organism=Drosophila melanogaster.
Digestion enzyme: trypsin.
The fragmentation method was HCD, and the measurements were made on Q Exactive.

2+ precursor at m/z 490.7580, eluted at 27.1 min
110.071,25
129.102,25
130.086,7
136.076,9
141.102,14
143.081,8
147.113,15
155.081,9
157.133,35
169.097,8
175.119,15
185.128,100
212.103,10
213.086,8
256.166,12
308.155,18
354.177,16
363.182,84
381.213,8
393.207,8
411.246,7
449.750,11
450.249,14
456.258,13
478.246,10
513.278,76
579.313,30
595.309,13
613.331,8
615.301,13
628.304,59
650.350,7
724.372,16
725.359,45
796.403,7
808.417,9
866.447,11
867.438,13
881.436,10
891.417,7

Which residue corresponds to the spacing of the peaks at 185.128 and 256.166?
A difference of 71.038 is observed; it matches alanine (A), residue mass 71.037.

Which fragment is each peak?
175.119: y1+ +R
456.258: y4+ +PSP
513.278: y5+ +G
628.304: y6+ +N[+0.9840]
725.359: y7+ +P
363.182: y7++
796.403: y8+ +A
867.438: y9+ +A
185.128: b2+ +IA
256.166: b3+ +A
354.177: y7-H2O++
157.133: a2+
141.102: int(AP-CO)
143.081: int(AA)
155.081: int(GP)
169.097: int(AP)
213.086: int(PN[+0.9840])

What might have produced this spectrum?
IAAPN[+0.9840]GPSPR
Probability: 0.90

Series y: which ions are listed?
y1, y4, y5, y6, y7, y8 and y9.